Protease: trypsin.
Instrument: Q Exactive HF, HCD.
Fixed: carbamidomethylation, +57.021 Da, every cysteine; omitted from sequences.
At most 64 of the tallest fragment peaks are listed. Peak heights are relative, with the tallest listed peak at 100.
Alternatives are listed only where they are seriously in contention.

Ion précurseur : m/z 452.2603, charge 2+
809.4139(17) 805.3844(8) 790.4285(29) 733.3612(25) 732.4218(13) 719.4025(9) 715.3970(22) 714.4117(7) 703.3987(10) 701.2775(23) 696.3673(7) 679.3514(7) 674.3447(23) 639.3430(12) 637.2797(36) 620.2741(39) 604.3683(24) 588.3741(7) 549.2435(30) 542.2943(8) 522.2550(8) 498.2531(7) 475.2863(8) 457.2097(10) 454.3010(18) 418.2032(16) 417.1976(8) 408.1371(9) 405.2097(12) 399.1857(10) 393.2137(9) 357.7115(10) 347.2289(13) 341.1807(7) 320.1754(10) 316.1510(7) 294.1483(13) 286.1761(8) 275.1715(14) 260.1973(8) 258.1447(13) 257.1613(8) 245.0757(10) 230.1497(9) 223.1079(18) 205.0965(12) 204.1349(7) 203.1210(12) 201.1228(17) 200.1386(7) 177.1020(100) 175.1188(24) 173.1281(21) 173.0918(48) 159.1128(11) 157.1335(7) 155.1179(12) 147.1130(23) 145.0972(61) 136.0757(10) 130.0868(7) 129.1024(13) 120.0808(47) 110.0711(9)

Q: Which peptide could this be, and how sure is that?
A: ISDLTVQK [0.99]

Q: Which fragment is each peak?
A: 147.1130 [y1]; 275.1715 [y2]; 475.2863 [y4]; 588.3741 [y5]; 703.3987 [y6]; 790.4285 [y7]; 201.1228 [b2]; 316.1510 [b3]; 129.1024 [y1-18]; 130.0868 [y1-17]; 257.1613 [y2-18]; 258.1447 [y2-17]; 286.1761 [y5-17(2+)]; 173.1281 [a2]

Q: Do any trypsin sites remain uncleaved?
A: No missed cleavages.

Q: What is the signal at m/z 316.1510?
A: m/z: 316.1510 | Ion: b3 | Description: the first 3 residues (ISD), charge 1+

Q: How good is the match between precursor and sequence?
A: The theoretical m/z is 452.2609, which gives an error of -1.4 ppm.

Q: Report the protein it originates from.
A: Aspartate--tRNA ligase, cytoplasmic (DARS1, Q3SYZ4), residues 48 to 55.